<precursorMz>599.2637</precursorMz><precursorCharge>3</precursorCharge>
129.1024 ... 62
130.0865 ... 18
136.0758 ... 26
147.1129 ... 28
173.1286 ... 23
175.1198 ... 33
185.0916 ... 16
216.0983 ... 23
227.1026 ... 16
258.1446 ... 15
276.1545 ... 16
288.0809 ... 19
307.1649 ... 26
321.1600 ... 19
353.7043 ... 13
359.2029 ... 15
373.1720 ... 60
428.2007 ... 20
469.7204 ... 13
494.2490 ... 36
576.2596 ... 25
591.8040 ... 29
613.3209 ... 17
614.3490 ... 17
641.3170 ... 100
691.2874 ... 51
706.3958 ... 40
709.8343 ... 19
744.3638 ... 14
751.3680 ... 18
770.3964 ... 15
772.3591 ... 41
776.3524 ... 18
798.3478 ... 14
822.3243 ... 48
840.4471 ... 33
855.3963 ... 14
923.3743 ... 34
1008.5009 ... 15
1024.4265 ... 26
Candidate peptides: {"RHEAFMTTMDANDEK": "99%"}
Modified residues: none
Theoretical neutral mass: 1794.7665 Da
Precursor error: +1.5 ppm
Matched intensity: 59%
Backbone bonds with an ion: 9 of 14
Order not shown by the fragments: R1-A4, A11-D13
Annotated peaks: 129.1024 y1-H2O, 130.0865 y1-NH3, 147.1129 y1, 258.1446 y2-H2O, 276.1545 y2, 321.1600 b5^2+, 373.1720 y3-H2O, 428.2007 b7-H2O^2+, 494.2490 b4, 576.2596 y5, 613.3209 a5, 641.3170 b5, 691.2874 y6, 744.3638 a6, 772.3591 b6, 822.3243 y7, 855.3963 b7-H2O, 923.3743 y8, 1024.4265 y9

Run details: Origin (species): Nasonia vitripennis. Peptides were generated by digestion with trypsin. Note that the instrument was Q Exactive HF.